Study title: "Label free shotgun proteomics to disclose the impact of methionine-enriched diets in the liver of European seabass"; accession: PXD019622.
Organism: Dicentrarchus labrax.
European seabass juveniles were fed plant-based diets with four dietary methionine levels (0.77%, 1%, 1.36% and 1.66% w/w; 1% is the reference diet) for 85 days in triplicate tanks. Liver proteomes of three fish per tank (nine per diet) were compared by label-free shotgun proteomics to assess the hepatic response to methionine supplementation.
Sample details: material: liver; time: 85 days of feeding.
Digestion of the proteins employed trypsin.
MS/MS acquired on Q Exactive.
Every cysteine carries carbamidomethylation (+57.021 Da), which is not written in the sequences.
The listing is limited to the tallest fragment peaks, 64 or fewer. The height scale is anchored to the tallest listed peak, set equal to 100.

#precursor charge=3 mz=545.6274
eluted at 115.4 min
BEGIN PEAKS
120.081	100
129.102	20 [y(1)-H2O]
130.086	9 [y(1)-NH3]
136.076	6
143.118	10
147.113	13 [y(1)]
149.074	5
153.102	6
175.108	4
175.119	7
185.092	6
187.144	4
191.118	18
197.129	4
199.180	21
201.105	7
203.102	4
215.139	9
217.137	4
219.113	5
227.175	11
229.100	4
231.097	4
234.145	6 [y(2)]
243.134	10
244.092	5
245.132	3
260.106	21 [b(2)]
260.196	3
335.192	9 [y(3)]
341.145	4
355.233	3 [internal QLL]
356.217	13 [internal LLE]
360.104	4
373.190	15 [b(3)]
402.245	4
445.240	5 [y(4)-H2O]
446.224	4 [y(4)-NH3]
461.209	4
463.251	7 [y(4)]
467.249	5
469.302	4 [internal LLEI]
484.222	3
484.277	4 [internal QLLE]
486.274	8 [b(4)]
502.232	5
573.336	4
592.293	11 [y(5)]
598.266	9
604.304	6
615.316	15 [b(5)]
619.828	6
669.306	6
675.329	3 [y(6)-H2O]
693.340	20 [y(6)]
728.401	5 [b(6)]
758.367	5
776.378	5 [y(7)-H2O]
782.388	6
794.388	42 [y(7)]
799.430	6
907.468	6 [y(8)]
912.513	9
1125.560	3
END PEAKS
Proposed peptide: MQLLEIITTEQTSK - 99%
Calculated monoisotopic mass: 1633.8597 Da; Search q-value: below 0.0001; Order not shown by the fragments: M1-Q2